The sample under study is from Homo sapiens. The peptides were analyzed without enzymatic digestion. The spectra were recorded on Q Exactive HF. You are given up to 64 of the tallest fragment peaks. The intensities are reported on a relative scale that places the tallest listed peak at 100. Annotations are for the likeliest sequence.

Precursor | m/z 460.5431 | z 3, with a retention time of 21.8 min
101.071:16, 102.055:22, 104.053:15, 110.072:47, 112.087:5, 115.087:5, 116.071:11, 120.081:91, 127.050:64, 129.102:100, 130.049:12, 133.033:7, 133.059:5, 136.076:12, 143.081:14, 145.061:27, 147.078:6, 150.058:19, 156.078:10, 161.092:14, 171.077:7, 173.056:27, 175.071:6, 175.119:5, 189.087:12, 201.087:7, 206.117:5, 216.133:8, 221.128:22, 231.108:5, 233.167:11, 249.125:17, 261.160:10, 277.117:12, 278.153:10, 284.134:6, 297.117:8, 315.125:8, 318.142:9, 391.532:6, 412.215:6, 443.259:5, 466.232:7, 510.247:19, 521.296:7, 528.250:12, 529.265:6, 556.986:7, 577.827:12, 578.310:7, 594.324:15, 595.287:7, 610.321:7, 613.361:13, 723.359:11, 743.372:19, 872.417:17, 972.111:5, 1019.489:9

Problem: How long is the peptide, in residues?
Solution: Residue count: 12.

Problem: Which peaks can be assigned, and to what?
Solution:
y1+ +M: 150.058
y2+ +K: 278.153
y4+ +SY: 528.250
y6+ +SK: 743.372
y7+ +E: 872.417
y8+ +F: 1019.489
y8++: 510.247
b2+ +GD: 173.056
y10-H2O++: 595.287
a2+: 145.061
int(SKSY): 466.232
imm. E: 102.055
imm. M: 104.053
imm. F: 120.081
imm. Y: 136.076

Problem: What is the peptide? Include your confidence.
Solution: GDSTFESKSYKM
Assignment confidence: almost certain
Close rivals: none close